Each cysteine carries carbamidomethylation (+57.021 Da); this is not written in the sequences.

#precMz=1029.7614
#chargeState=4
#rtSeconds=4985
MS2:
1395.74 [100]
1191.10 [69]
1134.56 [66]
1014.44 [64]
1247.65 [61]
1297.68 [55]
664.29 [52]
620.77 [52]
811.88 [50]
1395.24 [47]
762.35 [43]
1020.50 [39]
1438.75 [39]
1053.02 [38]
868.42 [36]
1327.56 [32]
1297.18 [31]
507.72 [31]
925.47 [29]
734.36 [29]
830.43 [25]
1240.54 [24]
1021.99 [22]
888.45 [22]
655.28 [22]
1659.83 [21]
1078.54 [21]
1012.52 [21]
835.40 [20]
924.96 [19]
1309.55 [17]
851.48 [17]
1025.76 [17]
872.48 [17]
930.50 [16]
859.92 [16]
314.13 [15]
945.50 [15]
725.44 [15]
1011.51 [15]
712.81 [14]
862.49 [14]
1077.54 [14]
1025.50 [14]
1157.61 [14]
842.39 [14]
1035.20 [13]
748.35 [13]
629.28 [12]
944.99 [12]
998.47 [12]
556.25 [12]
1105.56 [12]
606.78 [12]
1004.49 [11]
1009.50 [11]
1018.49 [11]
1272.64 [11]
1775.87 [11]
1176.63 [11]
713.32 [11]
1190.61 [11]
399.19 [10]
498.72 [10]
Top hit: GDHRYPSSNPESPVVILYSEIGHEEFSNIHHQLISK [0.99]
Monoisotopic mass: 4115.0137 Da
Matched intensity: 74%
Cleavages seen: 18 of 35
Species: Mus musculus
Stretches of unproven order: G1-Y5, P6-N9, H23-F26, S27-I29, H31-K36
Peak labels: 725.44 (y(6)) | 862.49 (y(7)) | 1176.63 (y(10)) | 859.92 (y(14)^2+) | 1775.87 (y(15)) | 888.45 (y(15)^2+) | 944.99 (y(16)^2+) | 1009.50 (y(17)^2+) | 1053.02 (y(18)^2+) | 1134.56 (y(19)^2+) | 1191.10 (y(20)^2+) | 1247.65 (y(21)^2+) | 1297.18 (y(22)^2+) | 1395.24 (y(24)^2+) | 930.50 (y(24)^3+) | 1438.75 (y(25)^2+) | 629.28 (b(5)) | 1014.44 (b(9)) | 507.72 (b(9)^2+) | 556.25 (b(10)^2+) | 1240.54 (b(11)) | 620.77 (b(11)^2+) | 1327.56 (b(12)) | 664.29 (b(12)^2+) | 712.81 (b(13)^2+) | 762.35 (b(14)^2+) | 811.88 (b(15)^2+) | 868.42 (b(16)^2+) | 924.96 (b(17)^2+) | 498.72 (b(9)-H2O^2+) | 1309.55 (b(12)-H2O) | 655.28 (b(12)-H2O^2+) | 1025.50 (precursor-NH3^4+) | 314.13 (PES internal) | 925.47 (b(17)^2+ isotope) | 1025.76 (precursor-NH3^4+ isotope) | 1297.68 (y(22)^2+ isotope) | 1395.74 (y(24)^2+ isotope)

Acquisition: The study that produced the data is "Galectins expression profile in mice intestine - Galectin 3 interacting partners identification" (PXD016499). The sample was taken from Mus musculus. The sample: strain: C57BL/6; material: jejunum enterocytes. The protease here was trypsin. Method used for fragmentation: HCD.